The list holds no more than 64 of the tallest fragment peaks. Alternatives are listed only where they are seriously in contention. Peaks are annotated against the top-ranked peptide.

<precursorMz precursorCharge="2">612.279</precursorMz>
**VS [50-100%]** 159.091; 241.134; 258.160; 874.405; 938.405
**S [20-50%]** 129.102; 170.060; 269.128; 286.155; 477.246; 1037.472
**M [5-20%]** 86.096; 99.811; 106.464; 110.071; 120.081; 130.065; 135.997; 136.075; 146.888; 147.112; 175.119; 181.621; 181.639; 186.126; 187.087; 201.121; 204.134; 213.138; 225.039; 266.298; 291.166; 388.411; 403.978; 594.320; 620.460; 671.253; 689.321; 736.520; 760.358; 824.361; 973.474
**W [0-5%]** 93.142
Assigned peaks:
147.112 y1
204.134 y2
291.166 y3
477.246 y4
824.361 y7
938.405 y8
1037.472 y9
286.155 b2
129.102 y1-H2O
689.321 y6-CH4SO
760.358 y7-CH4SO
874.405 y8-CH4SO
973.474 y9-CH4SO
258.160 a2
159.091 Imm-W
Proposed peptide: WVNAM[Oxidation]EWSGK
Certainty: 0.99
Could also be: none found
Molecular formula: C55H78N14O16S | Intensity explained: 57% | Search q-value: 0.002 | Stretches of unproven order: A4-E6

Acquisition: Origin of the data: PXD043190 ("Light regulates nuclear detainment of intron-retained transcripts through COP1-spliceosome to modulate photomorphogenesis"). Organism(s): Arabidopsis thaliana. Digestion was done with trypsin. Spectra were acquired by HCD fragmentation; the instrument was Orbitrap Fusion.